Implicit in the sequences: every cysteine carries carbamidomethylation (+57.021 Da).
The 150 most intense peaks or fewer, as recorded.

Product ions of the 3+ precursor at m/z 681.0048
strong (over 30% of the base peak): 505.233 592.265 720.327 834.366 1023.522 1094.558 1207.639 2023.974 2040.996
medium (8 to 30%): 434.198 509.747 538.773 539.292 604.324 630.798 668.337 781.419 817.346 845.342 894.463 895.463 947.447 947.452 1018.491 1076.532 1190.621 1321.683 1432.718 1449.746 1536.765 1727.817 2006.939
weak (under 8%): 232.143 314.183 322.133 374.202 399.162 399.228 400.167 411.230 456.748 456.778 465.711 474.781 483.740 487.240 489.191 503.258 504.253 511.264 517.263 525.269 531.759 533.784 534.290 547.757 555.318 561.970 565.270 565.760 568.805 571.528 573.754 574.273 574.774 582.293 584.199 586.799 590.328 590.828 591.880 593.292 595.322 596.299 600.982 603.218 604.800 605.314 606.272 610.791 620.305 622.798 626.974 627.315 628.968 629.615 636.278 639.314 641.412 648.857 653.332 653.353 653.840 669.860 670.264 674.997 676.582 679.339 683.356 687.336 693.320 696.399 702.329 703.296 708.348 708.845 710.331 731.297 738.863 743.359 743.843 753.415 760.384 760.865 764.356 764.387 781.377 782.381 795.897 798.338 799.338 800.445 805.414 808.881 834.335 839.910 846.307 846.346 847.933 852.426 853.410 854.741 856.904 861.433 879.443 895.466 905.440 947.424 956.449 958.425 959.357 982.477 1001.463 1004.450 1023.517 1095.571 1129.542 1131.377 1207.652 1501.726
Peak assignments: 232.143: y2, 314.183: b3, 411.230: b4, 434.198: y4, 465.711: y9-NH3 2+, 503.258: b9-H2O 2+, 505.233: y5, 509.747: y10 2+, 538.773: b10-H2O 2+, 539.292: b5, 565.270: y11-NH3 2+, 592.265: y6, 595.322: b11-H2O 2+, 604.324: b11 2+, 630.798: y12 2+, 668.337: b6, 674.997: prec-H2O 3+, 687.336: y13 2+, 703.296: y7-NH3, 720.327: y7, 743.359: y14-NH3 2+, 760.384: b14-NH3 2+, 764.387: b7-NH3, 781.419: b7, 795.897: b15-NH3 2+, 817.346: y8-NH3, 834.366: y8, 847.933: b16 2+, 905.440: b17 2+, 947.452: y9, 1001.463: y10-NH3, 1018.491: y10, 1023.522: b9, 1076.532: b10-H2O, 1094.558: b10, 1190.621: b11-NH3, 1207.639: b11, 1321.683: b12, 1432.718: b13-NH3, 1449.746: b13, 1536.765: b14, 1727.817: y16, 2040.996: prec
Ranked matches:
- KNAPQEINQAINQSASDGR - 99%
Modifications: none
Molecular formula: C82H137N29O32
Calculated monoisotopic mass: 2039.9984 Da
Bond coverage: 14 of 18
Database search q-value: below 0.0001
Precursor neutral mass: 2039.993 Da
Residues whose order the peaks leave open: K1-A3, N8-Q9, G18-R19

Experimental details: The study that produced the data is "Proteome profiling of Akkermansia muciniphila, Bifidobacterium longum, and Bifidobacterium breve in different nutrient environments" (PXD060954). The sample comes from Akkermansia muciniphila ATCC BAA-835. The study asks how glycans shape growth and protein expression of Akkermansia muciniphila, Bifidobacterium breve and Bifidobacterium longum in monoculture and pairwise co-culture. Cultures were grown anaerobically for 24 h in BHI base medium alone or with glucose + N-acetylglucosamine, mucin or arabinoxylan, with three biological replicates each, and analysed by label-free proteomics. Sample conditions: strain: ATCC BAA-835; treatment: monoculture; medium: BHI base medium; material: cell pellet; time: 24 h. The protease here was trypsin. Recorded on timsTOF Pro.